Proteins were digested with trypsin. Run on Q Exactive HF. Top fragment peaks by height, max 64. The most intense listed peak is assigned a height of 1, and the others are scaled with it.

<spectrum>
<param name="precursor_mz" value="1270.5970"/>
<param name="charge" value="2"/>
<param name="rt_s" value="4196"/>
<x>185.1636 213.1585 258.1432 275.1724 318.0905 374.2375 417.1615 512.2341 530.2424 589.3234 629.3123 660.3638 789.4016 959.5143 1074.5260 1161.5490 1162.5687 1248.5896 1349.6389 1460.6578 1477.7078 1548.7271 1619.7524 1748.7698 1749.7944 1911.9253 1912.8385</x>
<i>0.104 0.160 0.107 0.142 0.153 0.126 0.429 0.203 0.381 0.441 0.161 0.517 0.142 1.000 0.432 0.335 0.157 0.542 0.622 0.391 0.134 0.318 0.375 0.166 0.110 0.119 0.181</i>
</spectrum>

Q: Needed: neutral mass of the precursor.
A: Computed: 2539.179 Da. Method: (m/z − 1.00728) × 2.

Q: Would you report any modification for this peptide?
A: Yes; deamidation on N15.

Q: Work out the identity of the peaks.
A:
  185.1636 a2
  213.1585 b2
  258.1432 y2-NH3
  275.1724 y2
  318.0905 internal-SDD
  374.2375 y3
  417.1615 internal-VSDD
  512.2341 b5-H2O
  530.2424 b5
  589.3234 y5
  629.3123 b6
  660.3638 y6
  789.4016 y7
  959.5143 y9
  1074.5260 y10
  1161.5490 y11
  1248.5896 y12
  1349.6389 y13
  1460.6578 y14-NH3
  1477.7078 y14
  1548.7271 y15
  1619.7524 y16
  1911.9253 y18

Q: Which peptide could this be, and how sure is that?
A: LVSDDVYEAAQTSSN[+0.9840]GLEASQVQK
Probability: 0.98
Other contenders: none

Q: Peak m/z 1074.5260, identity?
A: m/z 1074.5260, ion y10, the last 10 residues (NGLEASQVQK), charge 1+.

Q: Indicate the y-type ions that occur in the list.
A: y2, y3, y5, y6, y7, y9, y10, y11, y12, y13, y14, y15, y16 and y18.

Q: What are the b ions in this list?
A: b2, b5 and b6.

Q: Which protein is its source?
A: Cation-transporting P-type ATPase (IGS65_000915, A0AAX1K2Q8), residues 15 to 38.